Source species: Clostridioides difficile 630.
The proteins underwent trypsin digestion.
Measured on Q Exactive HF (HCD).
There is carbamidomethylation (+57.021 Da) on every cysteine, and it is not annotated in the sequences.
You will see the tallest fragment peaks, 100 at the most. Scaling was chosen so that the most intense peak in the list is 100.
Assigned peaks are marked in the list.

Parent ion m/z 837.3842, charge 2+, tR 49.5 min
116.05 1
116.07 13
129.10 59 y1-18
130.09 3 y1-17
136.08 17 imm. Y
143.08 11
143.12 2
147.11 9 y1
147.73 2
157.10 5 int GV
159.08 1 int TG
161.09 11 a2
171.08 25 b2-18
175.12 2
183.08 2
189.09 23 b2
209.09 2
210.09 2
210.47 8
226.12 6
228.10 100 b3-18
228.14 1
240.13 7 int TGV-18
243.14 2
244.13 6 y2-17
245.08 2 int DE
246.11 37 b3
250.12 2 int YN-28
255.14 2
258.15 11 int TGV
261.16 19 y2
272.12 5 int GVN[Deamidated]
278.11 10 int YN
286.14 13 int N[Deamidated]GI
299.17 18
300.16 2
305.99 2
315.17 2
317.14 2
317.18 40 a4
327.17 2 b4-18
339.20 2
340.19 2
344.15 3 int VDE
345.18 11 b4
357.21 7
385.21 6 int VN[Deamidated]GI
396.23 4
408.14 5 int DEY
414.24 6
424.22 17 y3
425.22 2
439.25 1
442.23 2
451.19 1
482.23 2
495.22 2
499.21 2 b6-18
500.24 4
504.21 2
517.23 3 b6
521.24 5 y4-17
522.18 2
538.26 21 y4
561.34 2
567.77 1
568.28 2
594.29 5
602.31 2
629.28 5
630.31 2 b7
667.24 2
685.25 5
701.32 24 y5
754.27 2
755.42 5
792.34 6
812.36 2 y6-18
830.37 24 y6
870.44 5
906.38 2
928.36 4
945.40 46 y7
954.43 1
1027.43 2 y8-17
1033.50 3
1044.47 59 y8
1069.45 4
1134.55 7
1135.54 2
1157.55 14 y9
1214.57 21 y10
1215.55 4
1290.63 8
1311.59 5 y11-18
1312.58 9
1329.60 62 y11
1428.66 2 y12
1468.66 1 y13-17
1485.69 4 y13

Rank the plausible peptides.
STGVN[Deamidated]GIVDEYNYNK
P(correct): 0.99

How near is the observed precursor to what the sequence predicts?
The computed m/z is 837.3863; the error is therefore -2.5 ppm.